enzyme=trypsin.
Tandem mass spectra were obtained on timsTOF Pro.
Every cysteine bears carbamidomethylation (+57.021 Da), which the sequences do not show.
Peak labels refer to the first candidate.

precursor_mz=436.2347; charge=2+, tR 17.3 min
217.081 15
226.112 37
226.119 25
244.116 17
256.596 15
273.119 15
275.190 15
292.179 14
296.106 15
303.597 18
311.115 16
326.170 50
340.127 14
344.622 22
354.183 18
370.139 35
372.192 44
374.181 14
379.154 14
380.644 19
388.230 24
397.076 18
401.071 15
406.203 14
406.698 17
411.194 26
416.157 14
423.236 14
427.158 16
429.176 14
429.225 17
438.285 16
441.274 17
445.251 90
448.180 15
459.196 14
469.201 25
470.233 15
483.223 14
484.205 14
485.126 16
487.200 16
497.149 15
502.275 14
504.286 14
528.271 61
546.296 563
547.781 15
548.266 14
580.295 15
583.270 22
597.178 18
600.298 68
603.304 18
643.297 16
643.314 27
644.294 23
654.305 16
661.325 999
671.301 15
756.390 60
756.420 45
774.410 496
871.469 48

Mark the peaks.
217.08 [int DT] | 273.12 [int TGN] | 326.17 [b3] | 388.23 [y3] | 445.25 [y4] | 546.30 [y5] | 643.31 [y6-18] | 644.29 [y6-17] | 661.33 [y6] | 774.41 [y7]

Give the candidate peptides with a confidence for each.
#1 PLDTGNVR, near certain, 99%

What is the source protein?
Helix-turn-helix DNA-binding protein RodZ (rodZ, A0A0H3C4V7), residues 2 to 9.

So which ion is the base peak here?
At m/z 661.325 the ion is y6, which denotes the last 6 residues (DTGNVR), charge 1+.

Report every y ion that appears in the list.
y3, y4, y5, y6 and y7.